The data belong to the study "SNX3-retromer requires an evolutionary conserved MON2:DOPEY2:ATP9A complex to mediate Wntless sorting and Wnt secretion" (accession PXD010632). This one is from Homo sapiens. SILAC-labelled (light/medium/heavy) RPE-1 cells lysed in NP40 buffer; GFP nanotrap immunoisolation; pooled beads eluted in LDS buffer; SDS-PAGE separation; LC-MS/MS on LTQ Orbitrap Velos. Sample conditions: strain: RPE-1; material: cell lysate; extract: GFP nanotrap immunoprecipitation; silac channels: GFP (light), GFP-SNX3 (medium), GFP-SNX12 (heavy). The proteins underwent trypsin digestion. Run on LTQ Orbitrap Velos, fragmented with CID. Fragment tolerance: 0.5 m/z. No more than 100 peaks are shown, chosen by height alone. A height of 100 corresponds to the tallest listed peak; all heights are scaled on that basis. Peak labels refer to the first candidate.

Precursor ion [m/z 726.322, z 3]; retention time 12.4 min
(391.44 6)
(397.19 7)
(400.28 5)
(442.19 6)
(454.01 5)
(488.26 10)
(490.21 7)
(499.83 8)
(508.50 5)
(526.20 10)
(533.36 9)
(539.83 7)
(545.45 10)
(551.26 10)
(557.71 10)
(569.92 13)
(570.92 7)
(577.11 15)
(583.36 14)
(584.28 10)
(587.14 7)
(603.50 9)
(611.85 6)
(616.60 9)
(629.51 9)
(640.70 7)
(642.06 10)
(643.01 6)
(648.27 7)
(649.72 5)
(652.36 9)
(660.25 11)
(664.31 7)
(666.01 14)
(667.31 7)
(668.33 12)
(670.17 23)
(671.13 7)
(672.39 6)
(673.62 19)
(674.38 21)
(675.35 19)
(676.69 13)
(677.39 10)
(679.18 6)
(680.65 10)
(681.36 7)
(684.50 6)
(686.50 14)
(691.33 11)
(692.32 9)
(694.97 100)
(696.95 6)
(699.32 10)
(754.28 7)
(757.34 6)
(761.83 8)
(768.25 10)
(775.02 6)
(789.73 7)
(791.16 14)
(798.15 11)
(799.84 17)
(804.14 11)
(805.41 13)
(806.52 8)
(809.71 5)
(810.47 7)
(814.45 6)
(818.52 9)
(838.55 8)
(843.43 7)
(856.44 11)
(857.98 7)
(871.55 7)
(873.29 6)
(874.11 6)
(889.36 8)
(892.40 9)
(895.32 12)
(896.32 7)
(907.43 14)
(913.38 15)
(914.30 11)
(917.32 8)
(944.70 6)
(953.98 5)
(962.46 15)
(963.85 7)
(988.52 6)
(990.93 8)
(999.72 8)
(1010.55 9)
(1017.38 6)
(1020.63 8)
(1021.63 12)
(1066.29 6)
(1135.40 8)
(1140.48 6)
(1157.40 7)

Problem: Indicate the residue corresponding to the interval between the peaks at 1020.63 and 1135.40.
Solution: Measured gap 114.77 versus residue mass 115.03: a match to aspartate (D).

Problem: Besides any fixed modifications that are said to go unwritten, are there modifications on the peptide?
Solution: Yes. What should be reported: a SILAC label on K1 and a heavy SILAC label on R21.

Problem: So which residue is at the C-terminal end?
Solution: Arginine (R)

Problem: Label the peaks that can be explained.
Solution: {"397.19": "y3", "526.20": "y4", "583.36": "y5", "670.17": "y6", "856.44": "y8", "913.38": "y9", "1157.40": "y11", "533.36": "b5", "677.39": "b7", "805.41": "b8", "892.40": "b9", "1020.63": "b10", "1135.40": "b11", "798.15": "b16 2+", "652.36": "y6-H2O or b13-H2O 2+", "671.13": "y6 M+1", "806.52": "b8 M+1"}

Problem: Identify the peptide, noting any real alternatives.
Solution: K(+4.03)GDVEGSQSQDEGEGSGESER(+6.02)
Probability correct: 99%
Other contenders: n/a

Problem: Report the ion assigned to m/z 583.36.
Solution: The peak at m/z 583.36 is y5: the last 5 residues (GESER), charge 1+.

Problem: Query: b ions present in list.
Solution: b5, b7, b8, b9, b10, b11 and b16.

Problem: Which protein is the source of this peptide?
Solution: Structural maintenance of chromosomes protein 3 (SMC3, Q9UQE7), residues 1059 to 1079.